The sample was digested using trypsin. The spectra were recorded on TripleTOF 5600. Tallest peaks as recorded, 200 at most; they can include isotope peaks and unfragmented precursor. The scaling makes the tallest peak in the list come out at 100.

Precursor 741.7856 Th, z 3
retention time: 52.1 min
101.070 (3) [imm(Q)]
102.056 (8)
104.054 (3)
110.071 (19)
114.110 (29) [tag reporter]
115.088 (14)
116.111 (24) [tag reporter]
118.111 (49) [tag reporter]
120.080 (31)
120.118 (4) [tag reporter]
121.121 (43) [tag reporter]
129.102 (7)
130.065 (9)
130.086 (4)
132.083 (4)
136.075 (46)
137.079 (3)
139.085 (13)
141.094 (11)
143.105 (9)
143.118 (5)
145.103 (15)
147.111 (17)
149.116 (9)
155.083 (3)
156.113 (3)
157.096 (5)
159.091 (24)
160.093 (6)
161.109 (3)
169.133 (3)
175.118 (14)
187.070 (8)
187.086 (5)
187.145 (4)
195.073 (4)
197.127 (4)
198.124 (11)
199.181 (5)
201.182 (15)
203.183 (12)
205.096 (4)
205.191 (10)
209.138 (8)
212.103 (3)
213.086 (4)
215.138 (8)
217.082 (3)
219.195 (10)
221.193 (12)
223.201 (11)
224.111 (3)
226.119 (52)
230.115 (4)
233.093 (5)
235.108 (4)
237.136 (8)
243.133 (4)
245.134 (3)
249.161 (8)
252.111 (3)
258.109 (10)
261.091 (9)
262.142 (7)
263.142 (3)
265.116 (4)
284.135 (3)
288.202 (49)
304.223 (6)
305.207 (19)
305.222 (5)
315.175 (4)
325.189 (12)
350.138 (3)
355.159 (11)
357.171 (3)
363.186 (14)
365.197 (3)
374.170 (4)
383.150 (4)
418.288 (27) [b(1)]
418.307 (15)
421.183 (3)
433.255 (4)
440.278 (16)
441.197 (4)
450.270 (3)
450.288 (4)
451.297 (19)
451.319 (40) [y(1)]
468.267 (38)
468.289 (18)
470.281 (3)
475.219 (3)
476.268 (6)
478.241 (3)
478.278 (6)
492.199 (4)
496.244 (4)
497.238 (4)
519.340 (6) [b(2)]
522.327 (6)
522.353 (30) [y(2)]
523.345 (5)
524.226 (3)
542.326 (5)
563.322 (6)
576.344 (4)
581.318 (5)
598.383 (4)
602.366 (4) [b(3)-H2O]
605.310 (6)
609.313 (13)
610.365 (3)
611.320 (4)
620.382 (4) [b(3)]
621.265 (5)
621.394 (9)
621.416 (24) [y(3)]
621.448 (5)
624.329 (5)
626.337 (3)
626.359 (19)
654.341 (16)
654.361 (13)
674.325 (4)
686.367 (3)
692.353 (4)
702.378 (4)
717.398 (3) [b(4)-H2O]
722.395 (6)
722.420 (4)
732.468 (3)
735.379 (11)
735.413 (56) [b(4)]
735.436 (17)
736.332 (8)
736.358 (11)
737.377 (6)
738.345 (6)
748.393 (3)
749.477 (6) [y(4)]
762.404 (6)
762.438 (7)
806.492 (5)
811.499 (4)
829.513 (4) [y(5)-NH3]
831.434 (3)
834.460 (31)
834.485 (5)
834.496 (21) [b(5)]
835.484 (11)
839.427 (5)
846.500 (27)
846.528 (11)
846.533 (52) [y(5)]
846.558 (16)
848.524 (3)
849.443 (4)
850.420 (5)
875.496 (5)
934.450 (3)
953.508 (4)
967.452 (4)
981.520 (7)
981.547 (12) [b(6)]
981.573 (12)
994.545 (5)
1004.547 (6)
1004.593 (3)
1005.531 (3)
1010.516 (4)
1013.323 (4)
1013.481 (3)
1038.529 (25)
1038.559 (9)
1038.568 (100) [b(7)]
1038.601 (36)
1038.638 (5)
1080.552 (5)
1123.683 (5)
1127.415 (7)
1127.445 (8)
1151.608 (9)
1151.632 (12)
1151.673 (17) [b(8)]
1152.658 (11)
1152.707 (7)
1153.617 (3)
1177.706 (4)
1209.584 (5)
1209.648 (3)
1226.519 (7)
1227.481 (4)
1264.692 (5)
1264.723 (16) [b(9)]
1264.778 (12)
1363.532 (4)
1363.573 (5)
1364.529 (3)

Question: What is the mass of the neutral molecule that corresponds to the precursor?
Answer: The neutral mass is 2222.335 Da, from (m/z − 1.00728) × 3.

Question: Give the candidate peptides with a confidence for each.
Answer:
1. [iTRAQ8plex]-LTTDVFGILIPQVAK[iTRAQ8plex] [99%]

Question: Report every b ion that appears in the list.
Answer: b1, b2, b3, b4, b5, b6, b7, b8 and b9.

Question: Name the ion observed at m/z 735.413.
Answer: m/z 735.413 is identified as b(4), representing the first 4 residues (LTTD), charge 1+.